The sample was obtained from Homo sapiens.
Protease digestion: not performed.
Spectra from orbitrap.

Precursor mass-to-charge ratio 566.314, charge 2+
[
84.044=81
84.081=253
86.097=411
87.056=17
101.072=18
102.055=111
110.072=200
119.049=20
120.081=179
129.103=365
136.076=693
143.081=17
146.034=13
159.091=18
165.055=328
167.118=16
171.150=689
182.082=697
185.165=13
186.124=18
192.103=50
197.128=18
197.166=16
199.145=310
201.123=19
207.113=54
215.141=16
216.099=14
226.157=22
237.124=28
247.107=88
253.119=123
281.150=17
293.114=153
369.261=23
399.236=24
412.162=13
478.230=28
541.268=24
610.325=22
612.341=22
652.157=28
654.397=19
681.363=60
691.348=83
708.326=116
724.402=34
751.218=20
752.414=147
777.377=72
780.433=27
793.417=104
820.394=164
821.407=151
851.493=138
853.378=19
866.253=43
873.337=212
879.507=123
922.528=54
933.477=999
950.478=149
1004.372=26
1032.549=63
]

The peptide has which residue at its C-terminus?
Residue: tyrosine (Y).

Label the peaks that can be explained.
182.082 = y(1) +Y, 253.119 = y(2) +A, 478.230 = y(5) +PGA, 691.348 = y(7) +RG, 820.394 = y(8) +E, 933.477 = y(9) +L, 1032.549 = y(10) +V, 199.145 = b(2) +VV, 654.397 = b(6), 879.507 = b(9) +PGA, 171.150 = a(2), 143.081 = int. AA, 399.236 = int. LER, 84.044 = immonium E-H2O, 86.097 = immonium L/I, 102.055 = immonium E, 136.076 = immonium Y

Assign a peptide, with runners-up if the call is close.
1. VVLERGPGAAY [high]

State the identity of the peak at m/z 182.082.
The signal at m/z 182.082 is annotated y(1): the last residue (Y), charge 1+.